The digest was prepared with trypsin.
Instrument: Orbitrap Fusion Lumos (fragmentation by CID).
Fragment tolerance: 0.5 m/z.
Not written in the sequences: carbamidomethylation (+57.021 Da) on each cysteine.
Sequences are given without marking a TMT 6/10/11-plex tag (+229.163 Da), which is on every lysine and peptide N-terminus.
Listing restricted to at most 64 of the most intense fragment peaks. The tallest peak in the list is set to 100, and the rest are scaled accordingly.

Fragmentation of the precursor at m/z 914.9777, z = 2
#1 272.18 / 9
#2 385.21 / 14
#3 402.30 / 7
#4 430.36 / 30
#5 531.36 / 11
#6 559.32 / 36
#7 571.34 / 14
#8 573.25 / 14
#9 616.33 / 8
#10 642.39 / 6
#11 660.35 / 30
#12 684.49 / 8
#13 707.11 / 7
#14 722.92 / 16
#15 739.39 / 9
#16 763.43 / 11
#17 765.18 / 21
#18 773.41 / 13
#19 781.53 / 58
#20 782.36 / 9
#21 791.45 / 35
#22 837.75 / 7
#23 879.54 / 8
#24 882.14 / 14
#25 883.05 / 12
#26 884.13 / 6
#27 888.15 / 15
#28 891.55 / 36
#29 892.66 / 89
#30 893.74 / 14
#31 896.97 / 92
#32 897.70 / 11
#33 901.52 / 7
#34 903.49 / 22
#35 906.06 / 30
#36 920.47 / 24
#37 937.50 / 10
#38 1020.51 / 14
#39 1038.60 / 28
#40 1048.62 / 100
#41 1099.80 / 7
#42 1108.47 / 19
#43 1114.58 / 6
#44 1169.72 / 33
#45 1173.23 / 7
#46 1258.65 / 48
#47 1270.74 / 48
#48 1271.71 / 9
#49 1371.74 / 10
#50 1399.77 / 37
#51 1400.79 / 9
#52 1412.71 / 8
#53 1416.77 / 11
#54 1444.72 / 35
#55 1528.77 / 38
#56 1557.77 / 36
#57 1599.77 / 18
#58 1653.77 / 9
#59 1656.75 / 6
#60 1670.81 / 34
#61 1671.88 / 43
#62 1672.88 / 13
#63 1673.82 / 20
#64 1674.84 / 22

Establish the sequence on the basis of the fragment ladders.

Neutral precursor mass: 1827.941 Da, from m/z 914.9777 at charge 2+.

Starting from water plus a proton (19.018), the y series reads from the C-terminus:
y2 272.18: +253.16 = possibly P + R (order not shown)
y3 385.21: +113.03 = L/I
y4 571.34: +186.13 = W
y5 684.49: +113.15 = L/I
y6 781.53: +97.04 = P
y8 1038.60: +257.07 = possibly A + W, or C(+57.02) + P, or E + Q, or R + T (order not shown)
y9 1169.72: +131.12 = M
y10 1270.74: +101.02 = T
y11 1399.77: +129.03 = E
y12 1528.77: +129.00 = E
Delta (MH+ - last y): 300.18 = A with the terminal +229.16

b series (read from the N-terminus; start 1.007, a proton):
b2 430.36: +429.35 = possibly A + E, or L/I + S, or T + V, after taking off the terminal +229.16 (order not shown)
b3 559.32: +128.96 = E
b4 660.35: +101.03 = T
b5 791.45: +131.10 = M
b6 920.47: +129.02 = E
b7 1048.62: +128.15 = Q
b9 1258.65: +210.03 = possibly L/I + P (order not shown)
b10 1444.72: +186.07 = W
b11 1557.77: +113.05 = L/I
Step from the last b ion to MH+ less water: 253.17 = possibly P + R (order not shown)

These steps get as far as AEETMEQPLWL(253.16 Da), leaving the gaps open. L = Leu or Ile.

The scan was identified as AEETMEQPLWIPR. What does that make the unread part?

253.16 = PR (calculated 253.154)
Calculated mass 1827.939 Da; observed 1827.941 Da.

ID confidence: very strong
Assignments:
1048.62,b7
781.53,y6
1270.74,y10
1258.65,b9
1528.77,y12
1399.77,y11
559.32,b3
1557.77,b11
1444.72,b10
791.45,b5
1169.72,y9
906.06,precursor-H2O^2+
430.36,b2
660.35,b4
1038.60,y8
920.47,b6
765.18,y12^2+
1020.51,a7 or y8-H2O
571.34,y4
385.21,y3
773.41,b5-H2O
763.43,a5
531.36,a3
1416.77,a10
1400.79,y11 iso1
782.36,y6 iso1
1271.71,y10 iso1
272.18,y2
684.49,y5
402.30,a2
642.39,b4-H2O